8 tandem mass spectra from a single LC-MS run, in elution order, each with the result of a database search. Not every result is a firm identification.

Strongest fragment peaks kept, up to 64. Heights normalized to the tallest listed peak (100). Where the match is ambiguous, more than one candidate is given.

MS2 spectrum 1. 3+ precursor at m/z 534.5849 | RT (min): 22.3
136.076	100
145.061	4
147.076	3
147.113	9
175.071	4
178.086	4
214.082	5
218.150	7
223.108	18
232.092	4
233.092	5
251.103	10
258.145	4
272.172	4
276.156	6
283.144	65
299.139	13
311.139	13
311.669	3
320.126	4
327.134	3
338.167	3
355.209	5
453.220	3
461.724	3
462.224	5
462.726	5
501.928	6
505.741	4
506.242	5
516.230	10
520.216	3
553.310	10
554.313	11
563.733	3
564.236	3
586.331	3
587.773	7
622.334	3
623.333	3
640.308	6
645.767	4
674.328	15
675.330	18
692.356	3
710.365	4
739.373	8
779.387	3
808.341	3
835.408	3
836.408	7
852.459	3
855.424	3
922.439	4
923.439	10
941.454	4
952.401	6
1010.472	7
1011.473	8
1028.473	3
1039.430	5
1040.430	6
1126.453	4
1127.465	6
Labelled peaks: no assignments
Sequence: unknown

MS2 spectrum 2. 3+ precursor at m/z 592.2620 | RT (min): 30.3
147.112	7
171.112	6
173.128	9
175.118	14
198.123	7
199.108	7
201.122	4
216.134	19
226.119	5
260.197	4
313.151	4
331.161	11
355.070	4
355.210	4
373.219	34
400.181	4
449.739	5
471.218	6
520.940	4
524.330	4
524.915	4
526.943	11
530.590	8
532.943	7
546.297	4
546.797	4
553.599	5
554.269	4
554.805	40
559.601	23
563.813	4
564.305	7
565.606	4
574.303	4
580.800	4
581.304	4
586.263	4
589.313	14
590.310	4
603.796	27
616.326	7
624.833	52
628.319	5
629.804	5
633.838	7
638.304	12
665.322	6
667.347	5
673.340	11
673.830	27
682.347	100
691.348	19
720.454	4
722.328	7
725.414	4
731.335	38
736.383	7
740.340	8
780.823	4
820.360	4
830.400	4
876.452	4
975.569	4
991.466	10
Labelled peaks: y1 +R 175.118 | y3 +PT 373.219 | y9++ 603.796 | b2 +SK 216.134 | b3 +D 331.161 | y3-H2O 355.210 | y5-H3PO4 628.319 | y7-H3PO4++ 449.739 | y9-H3PO4++ 554.805 | y10-H3PO4++ 638.304 | y11-H3PO4++ 673.830 | y12-H3PO4++ 731.335 | b2-H2O 198.123 | b2-NH3 199.108 | b3-H2O 313.151 | b5-H3PO4 471.218 | prec-H3PO4+++ 559.601 | prec-H2O+++ 586.263
Sequence: SKDAS[+79.9663]PINRWS[+79.9663]PTR
Est. probability: 98%
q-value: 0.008

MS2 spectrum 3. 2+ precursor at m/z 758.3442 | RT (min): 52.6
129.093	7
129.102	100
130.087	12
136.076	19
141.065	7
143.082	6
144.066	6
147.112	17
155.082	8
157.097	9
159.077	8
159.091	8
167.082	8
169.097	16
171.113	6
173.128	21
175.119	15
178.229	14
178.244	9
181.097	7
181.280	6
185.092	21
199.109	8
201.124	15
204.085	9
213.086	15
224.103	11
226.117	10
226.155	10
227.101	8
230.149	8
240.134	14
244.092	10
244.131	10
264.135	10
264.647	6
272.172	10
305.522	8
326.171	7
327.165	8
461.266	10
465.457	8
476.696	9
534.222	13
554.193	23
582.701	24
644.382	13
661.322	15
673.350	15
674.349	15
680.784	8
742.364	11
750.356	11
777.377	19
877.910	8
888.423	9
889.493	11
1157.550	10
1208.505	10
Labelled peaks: no assignments
Sequence: unknown

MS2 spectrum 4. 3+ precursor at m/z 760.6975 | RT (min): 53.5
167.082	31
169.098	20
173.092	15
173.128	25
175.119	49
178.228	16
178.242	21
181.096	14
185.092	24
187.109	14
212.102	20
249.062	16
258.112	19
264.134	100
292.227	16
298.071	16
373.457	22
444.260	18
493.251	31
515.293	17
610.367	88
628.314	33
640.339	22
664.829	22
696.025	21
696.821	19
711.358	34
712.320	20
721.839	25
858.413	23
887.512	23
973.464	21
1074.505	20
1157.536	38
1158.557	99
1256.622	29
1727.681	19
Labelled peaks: no assignments
Sequence: no peptide assigned

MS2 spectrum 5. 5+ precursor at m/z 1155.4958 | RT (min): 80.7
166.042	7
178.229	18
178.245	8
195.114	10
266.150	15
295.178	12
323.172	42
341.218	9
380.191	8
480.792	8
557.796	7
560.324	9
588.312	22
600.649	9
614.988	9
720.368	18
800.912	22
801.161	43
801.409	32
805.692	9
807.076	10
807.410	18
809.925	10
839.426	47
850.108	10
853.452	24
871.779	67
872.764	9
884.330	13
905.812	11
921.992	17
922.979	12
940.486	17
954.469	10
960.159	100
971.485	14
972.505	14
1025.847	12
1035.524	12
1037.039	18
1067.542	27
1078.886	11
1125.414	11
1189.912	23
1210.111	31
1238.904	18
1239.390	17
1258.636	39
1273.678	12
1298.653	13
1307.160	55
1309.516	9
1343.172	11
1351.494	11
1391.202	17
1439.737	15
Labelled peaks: no assignments
Sequence: none found

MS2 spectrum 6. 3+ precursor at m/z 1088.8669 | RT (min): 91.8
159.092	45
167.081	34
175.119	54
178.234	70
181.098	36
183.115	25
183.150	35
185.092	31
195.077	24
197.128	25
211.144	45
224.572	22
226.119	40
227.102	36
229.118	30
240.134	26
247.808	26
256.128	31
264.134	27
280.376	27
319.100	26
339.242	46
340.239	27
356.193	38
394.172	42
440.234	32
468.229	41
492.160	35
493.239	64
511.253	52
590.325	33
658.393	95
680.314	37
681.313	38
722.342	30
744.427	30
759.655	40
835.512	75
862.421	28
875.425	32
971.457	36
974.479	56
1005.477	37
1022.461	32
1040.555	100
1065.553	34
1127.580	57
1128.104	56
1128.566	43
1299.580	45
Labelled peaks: no assignments
Sequence: not identified

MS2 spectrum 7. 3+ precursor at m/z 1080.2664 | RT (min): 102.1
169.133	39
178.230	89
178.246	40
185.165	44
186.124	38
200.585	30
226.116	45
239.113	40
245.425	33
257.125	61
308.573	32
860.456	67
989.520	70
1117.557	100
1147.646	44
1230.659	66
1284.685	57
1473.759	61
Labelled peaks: no assignments
Sequence: unknown

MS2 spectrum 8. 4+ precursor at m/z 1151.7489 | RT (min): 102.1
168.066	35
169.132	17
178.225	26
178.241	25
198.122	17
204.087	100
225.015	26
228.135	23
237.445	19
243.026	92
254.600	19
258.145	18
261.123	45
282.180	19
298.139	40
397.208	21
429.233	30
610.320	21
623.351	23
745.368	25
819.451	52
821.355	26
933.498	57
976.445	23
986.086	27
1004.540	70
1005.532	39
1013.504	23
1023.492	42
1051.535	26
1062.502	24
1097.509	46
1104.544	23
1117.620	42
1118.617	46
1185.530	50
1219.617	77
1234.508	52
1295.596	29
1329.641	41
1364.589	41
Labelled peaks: no assignments
Sequence: no peptide assigned

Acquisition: Taxon: Mus musculus. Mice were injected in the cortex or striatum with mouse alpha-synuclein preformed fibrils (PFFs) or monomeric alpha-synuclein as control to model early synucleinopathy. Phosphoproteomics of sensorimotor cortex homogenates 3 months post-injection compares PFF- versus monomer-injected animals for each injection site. Sample details: strain: C57; material: sensorimotor cortex homogenate; treatment: alpha-synuclein preformed fibrils; time: 3 months post-injection; extract: phosphopeptide enrichment (PolyMAC). The sample was digested using trypsin. Spectra were recorded on Orbitrap Fusion Lumos using HCD fragmentation.